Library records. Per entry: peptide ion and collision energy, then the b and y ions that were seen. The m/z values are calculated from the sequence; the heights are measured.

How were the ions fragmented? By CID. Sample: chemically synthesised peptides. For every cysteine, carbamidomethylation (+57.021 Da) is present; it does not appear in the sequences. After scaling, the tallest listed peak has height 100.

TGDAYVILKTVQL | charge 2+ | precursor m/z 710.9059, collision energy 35
m/z=260.160 | y=18 | id=y2
m/z=274.103 | y=5 | id=b3
m/z=345.140 | y=5 | id=b4
m/z=359.229 | y=4 | id=y3
m/z=457.308 | y=11 | id=y8++
m/z=460.277 | y=6 | id=y4
m/z=481.271 | y=3 | id=b9++
m/z=508.204 | y=22 | id=b5
m/z=531.795 | y=5 | id=b10++
m/z=538.839 | y=1 | id=y9++
m/z=574.358 | y=3 | id=y10++
m/z=581.329 | y=8 | id=b11++
m/z=588.372 | y=80 | id=y5
m/z=607.272 | y=51 | id=b6
m/z=631.871 | y=5 | id=y11++
m/z=645.359 | y=100 | id=b12++
m/z=660.382 | y=1 | id=y12++
m/z=701.456 | y=49 | id=y6
m/z=720.356 | y=19 | id=b7
m/z=814.540 | y=78 | id=y7
m/z=833.440 | y=57 | id=b8
m/z=913.608 | y=55 | id=y8
m/z=961.535 | y=18 | id=b9
m/z=1062.583 | y=18 | id=b10
m/z=1076.671 | y=16 | id=y9
m/z=1147.708 | y=2 | id=y10
m/z=1161.651 | y=65 | id=b11
m/z=1289.710 | y=3 | id=b12

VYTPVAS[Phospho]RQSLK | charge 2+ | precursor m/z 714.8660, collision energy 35
m/z=263.139 | y=2 | id=b2
m/z=347.229 | y=1 | id=y3
m/z=364.187 | y=5 | id=b3
m/z=399.697 | y=2 | id=y6++
m/z=475.287 | y=3 | id=y4
m/z=484.750 | y=21 | id=y8++
m/z=533.276 | y=20 | id=y9++
m/z=541.755 | y=3 | id=b9++
m/z=560.308 | y=2 | id=b5
m/z=583.800 | y=15 | id=y10++
m/z=585.271 | y=2 | id=b10++
m/z=631.389 | y=5 | id=y5
m/z=641.813 | y=4 | id=b11++
m/z=665.332 | y=100 | id=y11++
m/z=798.387 | y=1 | id=y6
m/z=968.492 | y=4 | id=y8
m/z=1065.545 | y=2 | id=y9
m/z=1082.503 | y=1 | id=b9
m/z=1282.619 | y=2 | id=b11

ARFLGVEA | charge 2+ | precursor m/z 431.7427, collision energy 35
m/z=219.098 | y=14 | id=y2
m/z=228.146 | y=2 | id=b2
m/z=318.166 | y=2 | id=y3
m/z=322.698 | y=10 | id=b6++
m/z=375.187 | y=12 | id=y4
m/z=387.219 | y=100 | id=b7++
m/z=396.224 | y=1 | id=y7++
m/z=488.271 | y=12 | id=y5
m/z=545.319 | y=4 | id=b5
m/z=635.340 | y=2 | id=y6
m/z=644.388 | y=54 | id=b6
m/z=773.430 | y=18 | id=b7

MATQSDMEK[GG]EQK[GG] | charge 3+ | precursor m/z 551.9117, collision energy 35
m/z=203.085 | y=11 | id=b2
m/z=261.156 | y=27 | id=y1
m/z=304.133 | y=3 | id=b3
m/z=380.701 | y=10 | id=y4++
m/z=389.214 | y=10 | id=y2
m/z=432.191 | y=3 | id=b4
m/z=445.222 | y=4 | id=y5++
m/z=510.743 | y=26 | id=y6++
m/z=518.257 | y=10 | id=y3
m/z=519.223 | y=5 | id=b5
m/z=568.739 | y=4 | id=b9++
m/z=611.772 | y=13 | id=y8++
m/z=633.260 | y=5 | id=b10++
m/z=634.250 | y=9 | id=b6
m/z=675.801 | y=6 | id=y9++
m/z=697.290 | y=7 | id=b11++
m/z=726.325 | y=100 | id=y10++
m/z=760.395 | y=16 | id=y4
m/z=761.844 | y=92 | id=y11++
m/z=765.291 | y=3 | id=b7
m/z=889.437 | y=4 | id=y5
m/z=894.333 | y=3 | id=b8
m/z=1020.478 | y=1 | id=y6
m/z=1135.505 | y=1 | id=y7
m/z=1136.471 | y=1 | id=b9
m/z=1222.537 | y=1 | id=y8

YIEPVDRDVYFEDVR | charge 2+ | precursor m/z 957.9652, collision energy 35
m/z=274.187 | y=19 | id=y2
m/z=389.214 | y=3 | id=y3
m/z=599.796 | y=23 | id=y9++
m/z=665.325 | y=3 | id=y5
m/z=717.345 | y=2 | id=b6
m/z=755.370 | y=47 | id=y12++
m/z=819.892 | y=2 | id=y13++
m/z=828.389 | y=5 | id=y6
m/z=873.446 | y=3 | id=b7
m/z=876.434 | y=2 | id=y14++
m/z=927.457 | y=23 | id=y7
m/z=988.473 | y=18 | id=b8
m/z=1042.484 | y=6 | id=y8
m/z=1087.542 | y=3 | id=b9
m/z=1198.585 | y=8 | id=y9
m/z=1250.605 | y=3 | id=b10
m/z=1397.674 | y=2 | id=b11
m/z=1526.716 | y=7 | id=b12
m/z=1641.743 | y=100 | id=b13
m/z=1740.812 | y=4 | id=b14

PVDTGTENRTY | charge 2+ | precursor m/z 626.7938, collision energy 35
m/z=197.128 | y=14 | id=b2
m/z=283.129 | y=4 | id=y2
m/z=312.155 | y=35 | id=b3
m/z=413.203 | y=13 | id=b4
m/z=439.230 | y=7 | id=y3
m/z=470.225 | y=6 | id=b5
m/z=471.220 | y=2 | id=y8++
m/z=485.733 | y=13 | id=b9++
m/z=528.733 | y=1 | id=y9++
m/z=536.257 | y=41 | id=b10++
m/z=553.273 | y=31 | id=y4
m/z=571.272 | y=4 | id=b6
m/z=578.267 | y=1 | id=y10++
m/z=682.315 | y=23 | id=y5
m/z=700.315 | y=7 | id=b7
m/z=783.363 | y=23 | id=y6
m/z=814.358 | y=2 | id=b8
m/z=840.385 | y=49 | id=y7
m/z=941.432 | y=42 | id=y8
m/z=970.459 | y=5 | id=b9
m/z=1056.459 | y=100 | id=y9
m/z=1155.528 | y=10 | id=y10

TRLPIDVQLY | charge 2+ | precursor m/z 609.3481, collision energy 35
m/z=182.081 | y=2 | id=y1
m/z=258.156 | y=2 | id=b2
m/z=295.165 | y=15 | id=y2
m/z=371.240 | y=4 | id=b3
m/z=398.240 | y=3 | id=b7++
m/z=423.224 | y=10 | id=y3
m/z=462.269 | y=20 | id=b8++
m/z=518.811 | y=100 | id=b9++
m/z=522.292 | y=2 | id=y4
m/z=581.377 | y=10 | id=b5
m/z=637.319 | y=2 | id=y5
m/z=696.404 | y=6 | id=b6
m/z=795.472 | y=24 | id=b7
m/z=847.456 | y=4 | id=y7
m/z=923.531 | y=37 | id=b8
m/z=960.540 | y=3 | id=y8
m/z=1036.615 | y=8 | id=b9

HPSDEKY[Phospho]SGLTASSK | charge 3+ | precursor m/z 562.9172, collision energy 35
m/z=234.145 | y=3 | id=y2
m/z=235.119 | y=39 | id=b2
m/z=303.676 | y=1 | id=y6++
m/z=321.177 | y=5 | id=y3
m/z=322.151 | y=1 | id=b3
m/z=347.661 | y=1 | id=b6++
m/z=392.214 | y=7 | id=y4
m/z=437.178 | y=23 | id=b4
m/z=469.176 | y=9 | id=b7++
m/z=493.262 | y=13 | id=y5
m/z=497.218 | y=2 | id=y9++
m/z=512.692 | y=8 | id=b8++
m/z=541.203 | y=8 | id=b9++
m/z=566.221 | y=2 | id=b5
m/z=597.745 | y=4 | id=b10++
m/z=606.346 | y=5 | id=y6
m/z=625.787 | y=57 | id=y11++
m/z=648.269 | y=2 | id=b11++
m/z=663.367 | y=12 | id=y7
m/z=683.787 | y=12 | id=b12++
m/z=694.315 | y=3 | id=b6
m/z=727.303 | y=100 | id=b13++
m/z=750.399 | y=18 | id=y8
m/z=770.819 | y=6 | id=b14++
m/z=775.343 | y=97 | id=y14++
m/z=993.429 | y=10 | id=y9

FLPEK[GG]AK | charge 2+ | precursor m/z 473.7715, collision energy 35
m/z=261.160 | y=29 | id=b2
m/z=343.695 | y=100 | id=y5++
m/z=400.237 | y=2 | id=y6++
m/z=460.288 | y=3 | id=y3
m/z=589.330 | y=2 | id=y4
m/z=686.383 | y=83 | id=y5

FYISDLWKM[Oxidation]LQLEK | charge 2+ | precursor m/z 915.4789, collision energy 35
m/z=311.139 | y=38 | id=b2
m/z=389.239 | y=38 | id=y3
m/z=424.223 | y=12 | id=b3
m/z=517.298 | y=25 | id=y4
m/z=626.282 | y=50 | id=b5
m/z=630.382 | y=50 | id=y5
m/z=703.871 | y=38 | id=y11++
m/z=721.363 | y=25 | id=b11++
m/z=739.366 | y=25 | id=b6
m/z=760.413 | y=100 | id=y12++
m/z=777.417 | y=75 | id=y6
m/z=841.945 | y=62 | id=y13++
m/z=842.426 | y=38 | id=b13++
m/z=905.512 | y=75 | id=y7
m/z=925.445 | y=38 | id=b7
m/z=1091.592 | y=100 | id=y8
m/z=1200.576 | y=12 | id=b9
m/z=1204.676 | y=62 | id=y9
m/z=1313.660 | y=25 | id=b10
m/z=1319.703 | y=25 | id=y10
m/z=1406.735 | y=50 | id=y11
m/z=1441.718 | y=38 | id=b11
m/z=1519.819 | y=12 | id=y12
m/z=1554.802 | y=25 | id=b12
m/z=1683.845 | y=25 | id=b13

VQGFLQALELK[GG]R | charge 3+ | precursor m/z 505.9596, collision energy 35
m/z=175.119 | y=5 | id=y1
m/z=228.134 | y=16 | id=b2
m/z=265.674 | y=1 | id=y3++
m/z=285.156 | y=1 | id=b3
m/z=330.195 | y=2 | id=y4++
m/z=386.737 | y=13 | id=y5++
m/z=417.257 | y=15 | id=y2
m/z=422.256 | y=5 | id=y6++
m/z=432.224 | y=3 | id=b4
m/z=486.285 | y=7 | id=y7++
m/z=530.341 | y=23 | id=y3
m/z=542.827 | y=8 | id=y8++
m/z=545.308 | y=4 | id=b5
m/z=616.362 | y=6 | id=y9++
m/z=644.872 | y=100 | id=y10++
m/z=659.383 | y=38 | id=y4
m/z=671.380 | y=2 | id=b11++
m/z=673.367 | y=7 | id=b6
m/z=708.902 | y=16 | id=y11++
m/z=744.404 | y=23 | id=b7
m/z=772.468 | y=10 | id=y5
m/z=843.505 | y=7 | id=y6
m/z=857.488 | y=3 | id=b8
m/z=971.563 | y=1 | id=y7
m/z=986.531 | y=3 | id=b9

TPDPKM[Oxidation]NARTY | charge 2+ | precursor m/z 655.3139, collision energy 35
m/z=314.135 | y=9 | id=b3
m/z=439.230 | y=1 | id=y3
m/z=450.224 | y=3 | id=y7++
m/z=498.750 | y=100 | id=y8++
m/z=510.267 | y=1 | id=y4
m/z=514.253 | y=2 | id=b9++
m/z=556.264 | y=12 | id=y9++
m/z=564.777 | y=2 | id=b10++
m/z=604.790 | y=3 | id=y10++
m/z=624.310 | y=19 | id=y5
m/z=771.345 | y=5 | id=y6
m/z=996.493 | y=15 | id=y8
m/z=1111.520 | y=1 | id=y9

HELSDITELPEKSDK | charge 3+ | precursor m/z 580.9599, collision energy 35
m/z=239.137 | y=2 | id=y4++
m/z=267.109 | y=8 | id=b2
m/z=348.172 | y=1 | id=b6++
m/z=349.172 | y=3 | id=y3
m/z=352.185 | y=12 | id=y6++
m/z=380.193 | y=3 | id=b3
m/z=398.695 | y=8 | id=b7++
m/z=408.727 | y=27 | id=y7++
m/z=463.217 | y=2 | id=b8++
m/z=467.225 | y=1 | id=b4
m/z=473.248 | y=3 | id=y8++
m/z=477.267 | y=6 | id=y4
m/z=519.759 | y=2 | id=b9++
m/z=523.772 | y=12 | id=y9++
m/z=606.309 | y=3 | id=y5
m/z=637.827 | y=2 | id=y11++
m/z=681.343 | y=6 | id=y12++
m/z=695.336 | y=20 | id=b6
m/z=696.854 | y=8 | id=b12++
m/z=703.362 | y=100 | id=y6
m/z=737.885 | y=38 | id=y13++
m/z=740.370 | y=1 | id=b13++
m/z=796.384 | y=7 | id=b7
m/z=797.883 | y=30 | id=b14++
m/z=802.407 | y=26 | id=y14++
m/z=816.446 | y=14 | id=y7
m/z=925.426 | y=45 | id=b8
m/z=945.489 | y=10 | id=y8
m/z=1038.510 | y=10 | id=b9
m/z=1046.536 | y=4 | id=y9